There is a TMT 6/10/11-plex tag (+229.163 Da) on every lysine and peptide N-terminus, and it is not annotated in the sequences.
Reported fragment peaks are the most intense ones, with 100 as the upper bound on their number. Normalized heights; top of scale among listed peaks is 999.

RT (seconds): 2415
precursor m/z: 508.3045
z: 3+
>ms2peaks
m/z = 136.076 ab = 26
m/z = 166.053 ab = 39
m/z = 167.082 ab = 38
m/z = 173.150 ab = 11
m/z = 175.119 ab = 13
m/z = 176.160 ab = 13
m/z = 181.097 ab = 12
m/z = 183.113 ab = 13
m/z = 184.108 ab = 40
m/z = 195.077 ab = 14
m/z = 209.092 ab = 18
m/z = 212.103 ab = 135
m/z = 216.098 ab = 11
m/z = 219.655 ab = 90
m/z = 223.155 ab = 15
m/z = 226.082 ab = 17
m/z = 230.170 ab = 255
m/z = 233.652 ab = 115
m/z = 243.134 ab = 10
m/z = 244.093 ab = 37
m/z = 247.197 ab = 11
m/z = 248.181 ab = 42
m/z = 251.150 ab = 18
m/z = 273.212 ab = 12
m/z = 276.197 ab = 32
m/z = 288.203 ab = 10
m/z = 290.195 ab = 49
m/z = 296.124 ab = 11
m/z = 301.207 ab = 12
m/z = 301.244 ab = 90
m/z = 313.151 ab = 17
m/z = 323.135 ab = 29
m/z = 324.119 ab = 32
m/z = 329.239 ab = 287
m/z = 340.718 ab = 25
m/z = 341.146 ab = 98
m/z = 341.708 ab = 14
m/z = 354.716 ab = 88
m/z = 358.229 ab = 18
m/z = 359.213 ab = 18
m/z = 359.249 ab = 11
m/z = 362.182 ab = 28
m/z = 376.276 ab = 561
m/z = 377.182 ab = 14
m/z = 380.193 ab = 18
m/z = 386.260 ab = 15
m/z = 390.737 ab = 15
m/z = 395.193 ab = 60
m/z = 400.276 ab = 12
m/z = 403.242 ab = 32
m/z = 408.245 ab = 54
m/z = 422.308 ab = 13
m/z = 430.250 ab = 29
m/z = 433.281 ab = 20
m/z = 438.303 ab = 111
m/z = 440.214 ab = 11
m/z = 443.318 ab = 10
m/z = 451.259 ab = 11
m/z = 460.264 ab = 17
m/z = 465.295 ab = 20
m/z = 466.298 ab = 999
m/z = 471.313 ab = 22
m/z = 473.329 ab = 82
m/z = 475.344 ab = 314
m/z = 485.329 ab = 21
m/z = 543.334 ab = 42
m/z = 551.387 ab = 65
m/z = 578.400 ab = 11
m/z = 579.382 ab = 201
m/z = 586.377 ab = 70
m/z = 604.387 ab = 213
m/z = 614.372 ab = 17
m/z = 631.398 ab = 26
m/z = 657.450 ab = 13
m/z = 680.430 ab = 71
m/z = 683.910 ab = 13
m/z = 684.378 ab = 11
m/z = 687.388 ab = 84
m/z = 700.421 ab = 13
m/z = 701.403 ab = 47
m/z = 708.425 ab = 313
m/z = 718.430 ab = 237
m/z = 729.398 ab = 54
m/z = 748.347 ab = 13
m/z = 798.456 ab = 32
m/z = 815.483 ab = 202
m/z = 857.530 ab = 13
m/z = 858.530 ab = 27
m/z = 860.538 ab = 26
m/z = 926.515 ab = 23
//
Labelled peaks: y1 376.276 | y2 475.344 | y3 604.387 | y4 718.430 | y5 815.483 | y5 2+ 408.245 | b1 329.239 | b2 466.298 | b2 2+ 233.652 | b3 579.382 | b3 2+ 290.195 | b4 708.425 | b4 2+ 354.716 | b5 2+ 403.242 | b6 2+ 460.264 | y1-NH3 359.249 | y3-H2O 586.377 | y4-H2O 700.421 | y4-NH3 701.403 | y5-NH3 798.456 | y6-H2O 926.515 | b6-H2O 2+ 451.259 | a1 301.244 | a2 438.303 | a3 551.387 | a4 680.430 | internal PN-CO 184.108 | internal PN 212.103 | internal NE-CO 216.098 | internal HI-CO 223.155 | internal NE-H2O 226.082 | internal IE 243.134 | internal NE 244.093 | internal HI 251.150 | internal EPN-H2O 323.135 | internal EPN 341.146 | internal HIE-H2O 362.182 | internal HIE 380.193 | internal PNEV 440.214 | whole tag 230.170
Assignment: VHIEPNEVK
Match confidence: firm, 99%
Mods: only the fixed ones; Monoisotopic mass: 1521.8921 Da; Precursor error: -0.3 ppm; Intensity explained: 80%; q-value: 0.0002; Protein match: GH04973p (Dmel\CG10194, Q9VIV6); Position in protein: 206-214; Organism: Drosophila melanogaster; Measured neutral mass: 1521.892 Da

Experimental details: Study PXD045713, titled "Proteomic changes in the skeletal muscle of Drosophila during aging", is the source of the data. Sample species: Drosophila melanogaster. The sample: run type: fraction series; strain: w1118; material: thorax (skeletal muscle), male; mixed conditions: age 1 week and 8 weeks; fraction: 15. Protein cleavage by trypsin. Instrument: Orbitrap Fusion (fragmentation by HCD).